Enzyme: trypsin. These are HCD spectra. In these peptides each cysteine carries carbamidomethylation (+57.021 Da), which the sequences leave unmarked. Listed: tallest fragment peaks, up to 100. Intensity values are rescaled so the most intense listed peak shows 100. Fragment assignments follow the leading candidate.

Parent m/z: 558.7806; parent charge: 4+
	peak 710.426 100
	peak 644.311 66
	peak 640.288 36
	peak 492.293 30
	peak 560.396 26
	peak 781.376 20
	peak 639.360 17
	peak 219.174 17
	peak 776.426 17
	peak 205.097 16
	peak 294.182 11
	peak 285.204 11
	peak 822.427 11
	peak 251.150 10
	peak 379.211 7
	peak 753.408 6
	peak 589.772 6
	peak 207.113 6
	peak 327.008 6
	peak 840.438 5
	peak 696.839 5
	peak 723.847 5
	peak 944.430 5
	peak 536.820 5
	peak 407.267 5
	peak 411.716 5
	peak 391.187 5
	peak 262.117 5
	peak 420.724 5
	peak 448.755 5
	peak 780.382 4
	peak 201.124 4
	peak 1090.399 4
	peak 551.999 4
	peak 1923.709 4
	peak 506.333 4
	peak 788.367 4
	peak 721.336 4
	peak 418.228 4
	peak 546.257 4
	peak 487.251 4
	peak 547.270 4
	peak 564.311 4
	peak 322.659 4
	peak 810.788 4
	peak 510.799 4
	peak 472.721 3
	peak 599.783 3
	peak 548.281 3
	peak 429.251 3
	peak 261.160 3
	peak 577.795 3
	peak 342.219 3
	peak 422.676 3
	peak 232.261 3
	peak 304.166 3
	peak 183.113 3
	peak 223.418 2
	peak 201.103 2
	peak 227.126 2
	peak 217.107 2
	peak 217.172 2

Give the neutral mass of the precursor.
2231.093 Da [(m/z − 1.00728) × 4].

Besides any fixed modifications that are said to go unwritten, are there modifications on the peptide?
Nope.

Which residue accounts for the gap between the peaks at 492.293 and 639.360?
The residue matching the gap of 147.067 is phenylalanine (F), residue mass 147.068.

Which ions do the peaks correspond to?
183.11 internal SI-H2O, 201.12 internal SI, 251.15 b2, 261.16 internal LF, 262.12 internal FN, 322.66 y6++, 379.21 b4, 391.19 y7++, 411.72 b8-H2O++, 420.72 b8++, 472.72 y8++, 492.29 b5, 546.26 y9++, 589.77 y10++, 639.36 b6, 640.29 y11++, 644.31 y6, 696.84 y12++, 753.41 b7, 781.38 y7, 788.37 y14-H2O++, 822.43 b8-H2O, 840.44 b8, 944.43 y8

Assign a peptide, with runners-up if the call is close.
1) HLAGLFNSITSFYHPSNNGR (confidence 0.99)

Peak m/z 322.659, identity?
Identity of m/z 322.659: y6++ - the last 6 residues (PSNNGR), charge 2+.

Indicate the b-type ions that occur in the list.
b2, b4, b5, b6, b7 and b8.

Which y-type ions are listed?
y6, y7, y8, y9, y10, y11 and y12.

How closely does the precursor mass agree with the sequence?
Calculated m/z 558.7791 implies an error of +2.7 ppm.